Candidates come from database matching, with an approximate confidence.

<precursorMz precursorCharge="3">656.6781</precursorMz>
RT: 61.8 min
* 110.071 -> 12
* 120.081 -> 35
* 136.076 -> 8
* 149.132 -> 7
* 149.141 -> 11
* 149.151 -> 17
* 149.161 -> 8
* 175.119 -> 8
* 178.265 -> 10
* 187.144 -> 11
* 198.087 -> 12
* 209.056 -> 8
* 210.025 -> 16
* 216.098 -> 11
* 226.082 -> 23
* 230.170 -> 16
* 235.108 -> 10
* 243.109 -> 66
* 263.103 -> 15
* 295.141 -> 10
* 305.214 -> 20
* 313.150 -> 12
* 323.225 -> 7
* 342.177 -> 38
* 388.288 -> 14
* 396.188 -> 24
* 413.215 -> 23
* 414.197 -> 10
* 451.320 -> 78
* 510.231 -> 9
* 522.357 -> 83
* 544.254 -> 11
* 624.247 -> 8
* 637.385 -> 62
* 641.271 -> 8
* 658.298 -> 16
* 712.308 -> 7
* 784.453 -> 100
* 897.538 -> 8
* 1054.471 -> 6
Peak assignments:
mz,ion
451.320,y1
522.357,y2
637.385,y3
784.453,y4
897.538,y5
243.109,b2
342.177,b3
413.215,b4
544.254,b5
658.298,b6
226.082,b2-NH3
396.188,b4-NH3
641.271,b6-NH3
1054.471,b10-NH3
198.087,internal TN-H2O
216.098,internal TN
235.108,internal FD-CO
263.103,internal FD
295.141,internal NPT-H2O
313.150,internal NPT
414.197,internal PTNT
120.081,F immonium
305.214,whole tag
Peptide call: NQVAMNPTNTIFDAK(tmtpro) - 0.99
Modified residues: a TMTpro tag on K15; Calculated monoisotopic mass: 1967.0107 Da; Mass error: +0.9 ppm; Intensity explained: 79%; Backbone bonds with an ion: 10 of 14; Measured neutral mass: 1967.012 Da

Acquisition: The biological material was derived from Mus musculus. The sample: material: heart. Protease for the digest: trypsin. Recorded with HCD fragmentation (instrument: Orbitrap Fusion Lumos).